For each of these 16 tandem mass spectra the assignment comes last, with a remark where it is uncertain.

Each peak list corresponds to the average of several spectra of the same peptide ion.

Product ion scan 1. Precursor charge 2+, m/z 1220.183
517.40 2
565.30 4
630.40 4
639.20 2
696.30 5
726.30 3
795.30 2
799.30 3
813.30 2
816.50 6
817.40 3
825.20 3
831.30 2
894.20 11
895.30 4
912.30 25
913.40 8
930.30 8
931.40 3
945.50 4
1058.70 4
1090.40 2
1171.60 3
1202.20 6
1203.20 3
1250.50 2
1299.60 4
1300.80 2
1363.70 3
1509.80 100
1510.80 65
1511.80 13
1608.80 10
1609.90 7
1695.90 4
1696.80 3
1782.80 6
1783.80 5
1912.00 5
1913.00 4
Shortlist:
* EITAIESSVPIQLLESVLQELK (0.99)
Marked peaks:
517.40 → y4
630.40 → y5
816.50 → y7
945.50 → y8
1058.70 → y9
1171.60 → y10
1299.60 → y11
1509.80 → y13
1608.80 → y14
1695.90 → y15
1782.80 → y16
1912.00 → y17
831.30 → b8
930.30 → b9
799.30 → y7-NH3
639.20 → b6-H2O
726.30 → b7-H2O
813.30 → b8-H2O
912.30 → b9-H2O
1250.50 → b12-H2O
1363.70 → b13-H2O
817.40 → y7 iso1
913.40 → b9-H2O iso1
931.40 → b9 iso1
1510.80 → y13 iso1
1609.90 → y14 iso1
1696.80 → y15 iso1
1783.80 → y16 iso1
1913.00 → y17 iso1

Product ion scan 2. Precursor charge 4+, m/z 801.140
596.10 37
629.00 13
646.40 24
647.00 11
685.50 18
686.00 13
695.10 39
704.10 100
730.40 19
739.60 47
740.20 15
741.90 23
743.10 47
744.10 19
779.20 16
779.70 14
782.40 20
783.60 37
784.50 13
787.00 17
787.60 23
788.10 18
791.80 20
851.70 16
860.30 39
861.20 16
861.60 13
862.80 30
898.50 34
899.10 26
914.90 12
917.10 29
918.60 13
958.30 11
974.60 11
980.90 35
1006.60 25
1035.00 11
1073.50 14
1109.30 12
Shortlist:
* DQAQEDAQVAAEILEIADTPSGDKTSLETR (0.90)
Marked peaks:
596.10 → y11^2
646.40 → y12^2
704.10 → y13^2
860.30 → y16^2
917.10 → y17^2
1073.50 → y20^2
1109.30 → y21^2
862.80 → b16^2
898.50 → b17^2
740.20 → b7-H2O or y21^3
1006.60 → y9 or b19^2

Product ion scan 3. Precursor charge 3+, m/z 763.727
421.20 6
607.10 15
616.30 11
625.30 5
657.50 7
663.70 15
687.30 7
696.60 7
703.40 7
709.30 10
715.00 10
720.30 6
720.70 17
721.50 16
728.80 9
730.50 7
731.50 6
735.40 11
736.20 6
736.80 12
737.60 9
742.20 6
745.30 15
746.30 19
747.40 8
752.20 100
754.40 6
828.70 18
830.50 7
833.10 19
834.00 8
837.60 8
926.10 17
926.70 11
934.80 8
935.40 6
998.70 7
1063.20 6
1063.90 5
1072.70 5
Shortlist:
* ETAHWKPPPWNDVDVLKEK (0.90)
Marked peaks:
830.50 → y7
720.30 → y12^2
833.10 → y14^2
926.10 → y15^2
625.30 → b5
730.50 → b12^2
837.60 → b14^2
421.20 → b4-H2O
735.40 → b6-H2O
616.30 → y5 or b10^2

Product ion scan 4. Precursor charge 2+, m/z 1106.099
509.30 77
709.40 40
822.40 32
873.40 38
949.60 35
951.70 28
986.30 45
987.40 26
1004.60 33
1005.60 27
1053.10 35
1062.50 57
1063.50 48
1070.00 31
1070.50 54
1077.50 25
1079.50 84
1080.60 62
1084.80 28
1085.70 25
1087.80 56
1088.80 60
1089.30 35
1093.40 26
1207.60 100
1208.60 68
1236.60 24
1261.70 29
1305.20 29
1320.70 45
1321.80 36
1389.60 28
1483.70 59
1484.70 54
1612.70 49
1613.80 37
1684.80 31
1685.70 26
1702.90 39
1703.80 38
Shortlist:
* ALEATIEYIKQELTVFQSK (0.99)
Marked peaks:
509.30 → y4
709.40 → y6
822.40 → y7
951.70 → y8
1079.50 → y9
1207.60 → y10
1320.70 → y11
1483.70 → y12
1612.70 → y13
949.60 → y16^2
1070.50 → y18^2
1004.60 → b9
1389.60 → b12
1702.90 → b15
873.40 → b8-H2O
1684.80 → b15-H2O
1005.60 → b9 iso1
1080.60 → y9 iso1
1208.60 → y10 iso1
1321.80 → y11 iso1
1484.70 → y12 iso1
1613.80 → y13 iso1
1685.70 → b15-H2O iso1
1703.80 → b15 iso1

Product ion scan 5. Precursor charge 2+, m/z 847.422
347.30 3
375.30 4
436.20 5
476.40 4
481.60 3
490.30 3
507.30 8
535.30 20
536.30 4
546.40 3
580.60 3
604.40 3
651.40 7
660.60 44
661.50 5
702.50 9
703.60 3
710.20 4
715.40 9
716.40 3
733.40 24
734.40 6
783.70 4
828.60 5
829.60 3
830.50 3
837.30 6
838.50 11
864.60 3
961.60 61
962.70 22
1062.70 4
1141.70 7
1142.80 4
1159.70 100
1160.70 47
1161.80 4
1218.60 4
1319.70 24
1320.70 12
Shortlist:
* AGFVC(+57.02)PTPPYQSLTR (0.99)
Marked peaks:
476.40 → y4
864.60 → y7
961.60 → y8
1062.70 → y9
1159.70 → y10
580.60 → y10^2
1319.70 → y11
660.60 → y11^2
783.70 → y13^2
375.30 → b4
535.30 → b5
733.40 → b7
830.50 → b8
1218.60 → b11
1141.70 → y10-H2O
651.40 → y11-H2O^2
715.40 → b7-H2O
347.30 → a4
507.30 → a5
838.50 → precursor-H2O^2
536.30 → b5 iso1
734.40 → b7 iso1
962.70 → y8 iso1
1142.80 → y10-H2O iso1
1160.70 → y10 iso1
1320.70 → y11 iso1

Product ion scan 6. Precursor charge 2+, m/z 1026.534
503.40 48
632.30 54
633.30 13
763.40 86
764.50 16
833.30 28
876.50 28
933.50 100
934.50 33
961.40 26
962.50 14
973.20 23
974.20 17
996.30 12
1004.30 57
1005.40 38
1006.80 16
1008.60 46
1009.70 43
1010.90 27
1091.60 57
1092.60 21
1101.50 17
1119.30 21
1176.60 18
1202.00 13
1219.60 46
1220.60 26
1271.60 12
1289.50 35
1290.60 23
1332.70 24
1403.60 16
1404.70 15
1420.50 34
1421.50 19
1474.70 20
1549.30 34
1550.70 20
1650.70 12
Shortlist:
* FSMLVAAIQSAGLMETLNR (0.99)
Marked peaks:
503.40 → y4
632.30 → y5
763.40 → y6
876.50 → y7
933.50 → y8
1004.30 → y9
1091.60 → y10
1219.60 → y11
1332.70 → y12
1403.60 → y13
1474.70 → y14
833.30 → b8
961.40 → b9
1176.60 → b12
1289.50 → b13
1420.50 → b14
1650.70 → b16
1101.50 → b11-H2O
1271.60 → b13-H2O
633.30 → y5 iso1
764.50 → y6 iso1
934.50 → y8 iso1
962.50 → b9 iso1
1005.40 → y9 iso1
1092.60 → y10 iso1
1220.60 → y11 iso1
1290.60 → b13 iso1
1404.70 → y13 iso1
1421.50 → b14 iso1

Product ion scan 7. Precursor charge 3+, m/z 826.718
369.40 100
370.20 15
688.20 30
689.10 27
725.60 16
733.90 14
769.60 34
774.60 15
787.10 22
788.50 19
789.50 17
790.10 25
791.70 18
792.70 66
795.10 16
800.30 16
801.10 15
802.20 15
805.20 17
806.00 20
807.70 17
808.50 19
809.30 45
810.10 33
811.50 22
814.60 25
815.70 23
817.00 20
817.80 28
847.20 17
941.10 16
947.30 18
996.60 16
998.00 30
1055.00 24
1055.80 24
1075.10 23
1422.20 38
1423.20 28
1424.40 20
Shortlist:
* FMEYEM(+15.99)DLTFVGVVGM(+15.99)LDPPR (0.45)
* FM(+15.99)EYEMDLTFVGVVGM(+15.99)LDPPR (0.40)
Too few site-determining ions to place the modification firmly.
Marked peaks for the first candidate:
847.20 → b6
1075.10 → b8
1422.20 → b11
790.10 → b13^2
941.10 → b16^2
998.00 → b17^2
1423.20 → b11 iso1

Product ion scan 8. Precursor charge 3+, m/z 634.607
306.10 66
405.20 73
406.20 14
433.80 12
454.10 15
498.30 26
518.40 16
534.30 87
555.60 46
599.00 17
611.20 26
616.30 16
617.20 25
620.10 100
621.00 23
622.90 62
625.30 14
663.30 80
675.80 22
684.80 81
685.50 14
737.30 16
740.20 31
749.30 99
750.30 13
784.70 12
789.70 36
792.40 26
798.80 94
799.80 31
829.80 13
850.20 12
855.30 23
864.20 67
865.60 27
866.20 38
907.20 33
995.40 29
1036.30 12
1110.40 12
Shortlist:
* EHLLDEEEDEEEVMR (0.98)
Marked peaks:
306.10 → y2
405.20 → y3
534.30 → y4
663.30 → y5
792.40 → y6
454.10 → y7^2
1036.30 → y8
737.30 → b6
433.80 → b7^2
995.40 → b8
498.30 → b8^2
1110.40 → b9
555.60 → b9^2
620.10 → b10^2
684.80 → b11^2
749.30 → b12^2
798.80 → b13^2
864.20 → b14^2
611.20 → b10-H2O^2
675.80 → b11-H2O^2
855.30 → b14-H2O^2
406.20 → y3 iso1

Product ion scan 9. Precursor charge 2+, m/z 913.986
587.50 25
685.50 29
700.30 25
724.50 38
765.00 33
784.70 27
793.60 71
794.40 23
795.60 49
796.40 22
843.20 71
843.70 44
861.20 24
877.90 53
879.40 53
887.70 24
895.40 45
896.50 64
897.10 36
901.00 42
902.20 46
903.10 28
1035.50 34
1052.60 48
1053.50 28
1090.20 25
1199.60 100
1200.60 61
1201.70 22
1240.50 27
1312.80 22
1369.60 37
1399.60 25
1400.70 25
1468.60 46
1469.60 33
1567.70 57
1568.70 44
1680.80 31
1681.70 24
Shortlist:
* AAVGESLFQEAHEVVLK (0.99)
Marked peaks:
587.50 → y5
724.50 → y6
795.60 → y7
1052.60 → y9
1199.60 → y10
1312.80 → y11
1399.60 → y12
700.30 → y12^2
765.00 → y13^2
793.60 → y14^2
843.20 → y15^2
1240.50 → b12
1369.60 → b13
685.50 → b13^2
1468.60 → b14
1567.70 → b15
1680.80 → b16
784.70 → b15^2 or y14-H2O^2
796.40 → y7 iso1
1053.50 → y9 iso1
1200.60 → y10 iso1
1400.70 → y12 iso1
1469.60 → b14 iso1
1568.70 → b15 iso1
1681.70 → b16 iso1

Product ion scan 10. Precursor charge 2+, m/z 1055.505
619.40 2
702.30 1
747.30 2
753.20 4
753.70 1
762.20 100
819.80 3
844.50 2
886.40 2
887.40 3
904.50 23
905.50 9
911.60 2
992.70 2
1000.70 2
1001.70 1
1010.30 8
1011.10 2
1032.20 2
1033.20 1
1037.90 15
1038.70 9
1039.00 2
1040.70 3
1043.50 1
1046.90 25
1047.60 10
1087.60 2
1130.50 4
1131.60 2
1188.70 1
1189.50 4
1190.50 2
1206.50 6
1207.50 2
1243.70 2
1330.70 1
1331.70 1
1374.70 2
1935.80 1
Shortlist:
* C(+57.02)QALDMMISRPPGFSPFR (0.90)
Marked peaks:
904.50 → y8
762.20 → y13^2
819.80 → y14^2
911.60 → y16^2
1206.50 → b10
1935.80 → b17
886.40 → y8-H2O
887.40 → y8-NH3
1130.50 → y10-NH3
1243.70 → y11-NH3
702.30 → b6-NH3
1032.20 → b9-H2O
1189.50 → b10-NH3
905.50 → y8 iso1
1033.20 → b9-H2O iso1
1131.60 → y10-NH3 iso1
1190.50 → b10-NH3 iso1
1207.50 → b10 iso1

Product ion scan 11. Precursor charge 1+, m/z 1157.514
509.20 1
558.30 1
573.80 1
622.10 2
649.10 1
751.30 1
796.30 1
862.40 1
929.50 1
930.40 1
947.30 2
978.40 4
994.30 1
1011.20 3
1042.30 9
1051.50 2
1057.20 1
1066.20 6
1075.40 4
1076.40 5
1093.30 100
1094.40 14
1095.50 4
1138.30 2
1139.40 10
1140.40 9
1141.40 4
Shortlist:
* DYQELM(+15.99)NTK (0.99)
Marked peaks:
1042.30 → y8
1011.20 → b8
1139.40 → precursor-H2O

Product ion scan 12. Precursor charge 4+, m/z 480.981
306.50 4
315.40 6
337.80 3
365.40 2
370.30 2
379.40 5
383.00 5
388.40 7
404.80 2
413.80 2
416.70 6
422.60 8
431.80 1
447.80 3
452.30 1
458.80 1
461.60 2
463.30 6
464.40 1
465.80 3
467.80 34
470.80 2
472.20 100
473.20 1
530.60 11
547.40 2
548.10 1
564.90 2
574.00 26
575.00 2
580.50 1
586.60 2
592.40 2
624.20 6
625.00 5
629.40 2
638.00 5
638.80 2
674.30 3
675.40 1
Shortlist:
* DGKEDETSTDVDEKPKK (0.90)
Marked peaks:
530.60 → y9^2
574.00 → y10^2
674.30 → b6
422.60 → y7^2 or b8-H2O^2
675.40 → b6 iso1

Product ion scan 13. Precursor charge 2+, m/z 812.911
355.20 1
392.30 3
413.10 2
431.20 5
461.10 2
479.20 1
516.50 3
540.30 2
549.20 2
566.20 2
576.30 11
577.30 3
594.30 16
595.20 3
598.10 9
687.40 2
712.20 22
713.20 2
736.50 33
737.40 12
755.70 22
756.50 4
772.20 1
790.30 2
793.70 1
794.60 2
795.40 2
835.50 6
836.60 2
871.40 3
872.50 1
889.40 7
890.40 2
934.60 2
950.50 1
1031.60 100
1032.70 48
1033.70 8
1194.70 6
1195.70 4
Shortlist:
* DSPMYPVVPVHLDR (0.99)
Marked peaks:
540.30 → y4
736.50 → y6
835.50 → y7
934.60 → y8
1031.60 → y9
516.50 → y9^2
1194.70 → y10
598.10 → y10^2
712.20 → y12^2
755.70 → y13^2
431.20 → b4
594.30 → b5
790.30 → b7
889.40 → b8
576.30 → b5-H2O
871.40 → b8-H2O
577.30 → b5-H2O iso1
595.20 → b5 iso1
737.40 → y6 iso1
836.60 → y7 iso1
872.50 → b8-H2O iso1
890.40 → b8 iso1
1032.70 → y9 iso1
1195.70 → y10 iso1

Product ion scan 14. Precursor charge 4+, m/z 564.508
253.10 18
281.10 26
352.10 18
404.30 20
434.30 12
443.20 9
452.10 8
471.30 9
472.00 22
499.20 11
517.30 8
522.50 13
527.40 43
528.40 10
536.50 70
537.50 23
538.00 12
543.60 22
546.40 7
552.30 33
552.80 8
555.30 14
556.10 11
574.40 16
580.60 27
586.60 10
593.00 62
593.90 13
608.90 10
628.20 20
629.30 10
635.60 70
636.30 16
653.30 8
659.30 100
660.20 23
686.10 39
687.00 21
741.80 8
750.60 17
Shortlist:
* C(+39.99)HAFEKEWIEC(+57.02)AHGIGATR (0.99)
Marked peaks:
404.30 → y4
517.30 → y5
574.40 → y6
472.00 → y9^2
536.50 → y10^2
686.10 → y12^2
750.60 → y13^2
635.60 → y16^3
659.30 → y17^3
281.10 → b2
352.10 → b3
499.20 → b4
628.20 → b5
443.20 → b7^2
253.10 → a2
527.40 → y10-H2O^2 or b8-H2O^2
593.00 → y11^2 or b9^2
629.30 → b5 iso1

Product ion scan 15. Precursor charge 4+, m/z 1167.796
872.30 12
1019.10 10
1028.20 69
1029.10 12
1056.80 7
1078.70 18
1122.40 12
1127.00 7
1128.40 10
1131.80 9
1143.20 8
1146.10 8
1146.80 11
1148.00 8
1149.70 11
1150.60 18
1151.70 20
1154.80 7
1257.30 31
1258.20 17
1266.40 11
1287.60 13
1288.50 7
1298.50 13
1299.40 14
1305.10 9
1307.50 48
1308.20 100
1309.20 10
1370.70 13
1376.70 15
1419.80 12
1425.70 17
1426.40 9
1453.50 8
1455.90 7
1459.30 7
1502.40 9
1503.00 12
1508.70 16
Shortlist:
* GLATFC(+57.02)LDKEALKDEYDDLSDLTPAQQETLNDWDSQFTFK (0.90)
Marked peaks:
1287.60 → y10
1028.20 → y17^2
1078.70 → y18^2
1143.20 → b20^2
1257.30 → b22^2
1307.50 → b23^2
1455.90 → b26^2
1056.80 → b28^3
1459.30 → b38^3
872.30 → y7 or b23^3
1288.50 → y10 iso1

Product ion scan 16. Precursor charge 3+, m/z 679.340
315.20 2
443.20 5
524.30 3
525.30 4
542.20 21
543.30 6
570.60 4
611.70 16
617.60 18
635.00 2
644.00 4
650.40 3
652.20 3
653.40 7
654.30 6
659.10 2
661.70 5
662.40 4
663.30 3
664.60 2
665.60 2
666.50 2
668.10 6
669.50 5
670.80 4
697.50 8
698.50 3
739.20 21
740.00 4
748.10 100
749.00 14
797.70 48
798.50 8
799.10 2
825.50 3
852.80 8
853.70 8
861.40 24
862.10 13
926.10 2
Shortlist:
* DAQQVEPEGQEKPSPAAVR (0.90)
Marked peaks:
697.50 → y7
825.50 → y8
748.10 → y14^2
797.70 → y15^2
861.40 → y16^2
617.60 → y17^3
315.20 → b3
443.20 → b4
524.30 → b5-H2O
525.30 → b5-NH3
739.20 → y14-H2O^2 or y14-NH3^2
698.50 → y7 iso1

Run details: Biological source: Rattus norvegicus. Fragmentation = CID. The fragment scans are low resolution (about ±0.5 m/z).